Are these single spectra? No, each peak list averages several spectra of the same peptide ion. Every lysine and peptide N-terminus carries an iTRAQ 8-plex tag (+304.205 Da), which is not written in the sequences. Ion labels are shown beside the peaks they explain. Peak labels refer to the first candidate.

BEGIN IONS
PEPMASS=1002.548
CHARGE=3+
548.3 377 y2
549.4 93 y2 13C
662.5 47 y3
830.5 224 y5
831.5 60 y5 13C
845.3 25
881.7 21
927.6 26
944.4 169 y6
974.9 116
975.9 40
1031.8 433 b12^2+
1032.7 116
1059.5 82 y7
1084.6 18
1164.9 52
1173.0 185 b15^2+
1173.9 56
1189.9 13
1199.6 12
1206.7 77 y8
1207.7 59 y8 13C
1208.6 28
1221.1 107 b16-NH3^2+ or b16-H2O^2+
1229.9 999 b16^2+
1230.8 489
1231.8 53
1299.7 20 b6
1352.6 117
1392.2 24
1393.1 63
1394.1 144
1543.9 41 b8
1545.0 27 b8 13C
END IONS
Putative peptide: KTPNSYMLQQFDNPANPK [almost certain]
Theoretical neutral mass: 3004.6209 Da
Share of listed intensity explained: 68%
From protein: Cysteine synthase, chloroplastic/chromoplastic (OASB, P47999)

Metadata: The sample was taken from Arabidopsis thaliana. These are CID spectra. Fragment m/z values are accurate only to about 0.5.